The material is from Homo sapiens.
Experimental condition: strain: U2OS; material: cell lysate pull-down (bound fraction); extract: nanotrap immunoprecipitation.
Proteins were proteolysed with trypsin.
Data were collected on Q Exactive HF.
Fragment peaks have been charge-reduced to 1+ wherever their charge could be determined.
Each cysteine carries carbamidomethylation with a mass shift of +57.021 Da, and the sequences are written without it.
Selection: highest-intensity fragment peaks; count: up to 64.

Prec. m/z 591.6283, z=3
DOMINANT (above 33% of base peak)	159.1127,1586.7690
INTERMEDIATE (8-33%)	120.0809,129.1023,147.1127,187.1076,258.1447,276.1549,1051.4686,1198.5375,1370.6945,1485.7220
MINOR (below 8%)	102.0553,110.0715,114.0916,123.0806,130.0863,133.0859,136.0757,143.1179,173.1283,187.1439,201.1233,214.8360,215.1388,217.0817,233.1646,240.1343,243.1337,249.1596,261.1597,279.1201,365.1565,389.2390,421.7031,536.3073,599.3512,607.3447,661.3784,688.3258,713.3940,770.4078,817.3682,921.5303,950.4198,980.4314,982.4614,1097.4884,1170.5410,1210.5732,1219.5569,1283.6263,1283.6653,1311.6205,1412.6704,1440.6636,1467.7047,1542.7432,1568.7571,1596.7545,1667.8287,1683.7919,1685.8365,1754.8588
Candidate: SVTDSIRDEYAFLQ(deam)K
Assignment confidence: very high
Could also be: none in contention
Theoretical neutral mass: 1771.8628 Da
Matched intensity: 76%
Backbone bonds with an ion: 11 of 14
Protein match: Dynamin-1-like protein (DNM1L, O00429)
Species: Homo sapiens
Observed mass: 1771.863 Da
Annotated peaks:
| m/z | ion |
|---|---|
| 102.0553 | Imm-E |
| 120.0809 | Imm-F |
| 129.1023 | y1-H2O |
| 130.0863 | y1-NH3 |
| 136.0757 | Imm-Y |
| 147.1127 | y1 |
| 159.1127 | a2 |
| 173.1283 | internal-VT-CO |
| 187.1076 | b2 |
| 201.1233 | internal-VT |
| 215.1388 | internal-LQ(deam)-CO |
| 217.0817 | internal-TD |
| 233.1646 | internal-FL-CO |
| 243.1337 | internal-LQ(deam) |
| 258.1447 | y2-H2O |
| 261.1597 | internal-FL |
| 276.1549 | y2 |
| 389.2390 | y3 |
| 536.3073 | y4 |
| 607.3447 | y5 |
| 770.4078 | y6 |
| 1219.5569 | b11-H2O |
| 1283.6653 | y10 |
| 1370.6945 | y11 |
| 1467.7047 | y12-H2O |
| 1485.7220 | y12 |
| 1568.7571 | y13-H2O |
| 1586.7690 | y13 |
| 1667.8287 | y14-H2O |
| 1685.8365 | y14 |